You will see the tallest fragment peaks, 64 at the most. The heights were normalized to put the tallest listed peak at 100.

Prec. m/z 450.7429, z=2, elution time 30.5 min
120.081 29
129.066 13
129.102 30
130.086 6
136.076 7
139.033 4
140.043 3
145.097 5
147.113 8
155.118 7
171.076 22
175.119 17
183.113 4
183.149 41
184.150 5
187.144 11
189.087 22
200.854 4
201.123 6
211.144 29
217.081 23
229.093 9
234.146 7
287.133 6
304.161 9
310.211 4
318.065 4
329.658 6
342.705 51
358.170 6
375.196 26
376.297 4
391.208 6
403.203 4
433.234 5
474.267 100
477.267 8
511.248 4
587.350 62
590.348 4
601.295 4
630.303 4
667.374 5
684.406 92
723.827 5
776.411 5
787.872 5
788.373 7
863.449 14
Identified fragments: 175.119 y1 +R, 304.161 y2 +E, 375.196 y3 +A, 474.267 y4 +V, 587.350 y5 +L, 684.406 y6 +P, 342.705 y6²⁺, 217.081 b2 +TD, 287.133 y2-NH3, 358.170 y3-NH3, 667.374 y6-NH3, 189.087 a2, 183.149 PL-CO internal, 211.144 PL internal, 310.211 PLV internal
Peptide candidates: {"TDPLVAER": "99%"}
PTMs: none; Chemical formula: C38H65N11O14; Theoretical neutral mass: 899.4712 Da; Mass error: +0.0 ppm; Bonds covered: 6 of 7; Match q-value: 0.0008; Protein: Platelet glycoprotein Ib beta chain (GP1BB, P13224); Species: Homo sapiens; Precursor neutral mass: 899.471 Da; Cleavage: one end was not made by the enzyme

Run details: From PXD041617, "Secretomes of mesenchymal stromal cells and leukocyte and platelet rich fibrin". Sample from Homo sapiens. Conditions of this sample: material: L-PRF conditioned medium; extract: conditioned medium, 3 kDa ultrafiltration. Protein cleavage by trypsin. Data were collected with HCD fragmentation on LTQ Orbitrap Elite.